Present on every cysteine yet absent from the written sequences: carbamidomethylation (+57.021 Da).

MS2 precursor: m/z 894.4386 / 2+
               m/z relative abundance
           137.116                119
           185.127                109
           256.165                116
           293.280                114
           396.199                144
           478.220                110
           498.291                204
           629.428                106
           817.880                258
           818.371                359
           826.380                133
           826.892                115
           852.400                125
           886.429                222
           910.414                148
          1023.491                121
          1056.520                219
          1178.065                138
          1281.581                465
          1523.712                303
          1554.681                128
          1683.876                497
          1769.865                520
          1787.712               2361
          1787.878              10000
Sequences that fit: {"K(+8)QELEEICHDLEAR(+10)": "90%"}
PTMs: a heavy SILAC label on K1 and a heavy SILAC label on R14 | Calculated monoisotopic mass: 1786.8639 Da | Explained intensity: 69% | Organism: Homo sapiens
Peaks accounted for: 185.127 = y1; 256.165 = y2; 498.291 = y4; 910.414 = y7; 1023.491 = y8; 1281.581 = y10; 1523.712 = y12; 826.380 = y13^2; 817.880 = y13-17^2; 1787.878 = p

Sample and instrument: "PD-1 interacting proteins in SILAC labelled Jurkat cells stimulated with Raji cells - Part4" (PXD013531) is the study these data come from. Sample origin: Homo sapiens. Cleaved with trypsin. The instrument used was Orbitrap Fusion Lumos. Processing: isotope clusters collapsed and converted to charge 1; other peaks left as measured.